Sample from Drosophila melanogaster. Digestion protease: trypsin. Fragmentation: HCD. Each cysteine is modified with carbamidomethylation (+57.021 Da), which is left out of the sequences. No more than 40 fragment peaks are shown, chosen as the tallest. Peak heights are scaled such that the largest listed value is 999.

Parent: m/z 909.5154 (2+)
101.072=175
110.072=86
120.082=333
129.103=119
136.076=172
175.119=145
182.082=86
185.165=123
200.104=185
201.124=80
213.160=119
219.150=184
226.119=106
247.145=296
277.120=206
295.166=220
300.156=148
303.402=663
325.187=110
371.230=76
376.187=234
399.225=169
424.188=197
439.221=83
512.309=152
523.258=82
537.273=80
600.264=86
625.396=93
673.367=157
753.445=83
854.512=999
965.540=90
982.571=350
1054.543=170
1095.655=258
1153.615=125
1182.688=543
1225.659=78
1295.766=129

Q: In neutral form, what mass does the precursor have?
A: M = (m/z − 1.00728) × 2 = 1817.016 Da.

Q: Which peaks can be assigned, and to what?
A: {"y1 +R": 175.12, "y7": 854.51, "y8 +Q": 982.57, "y9 +L": 1095.66, "y10 +S": 1182.69, "y11 +L": 1295.77, "b2 +VF": 247.15, "b3 +E": 376.19, "b4 +F": 523.26, "y8-NH3": 965.54, "a2": 219.15, "int. LS": 201.12, "int. QP": 226.12, "int. FE": 277.12, "int. PQV": 325.19, "int. FEF": 424.19, "int. FEFL": 537.27, "imm(Q)": 101.07, "imm(F)": 120.08}

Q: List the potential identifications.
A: VFEFLSLQPQVELLR
Match confidence: 99%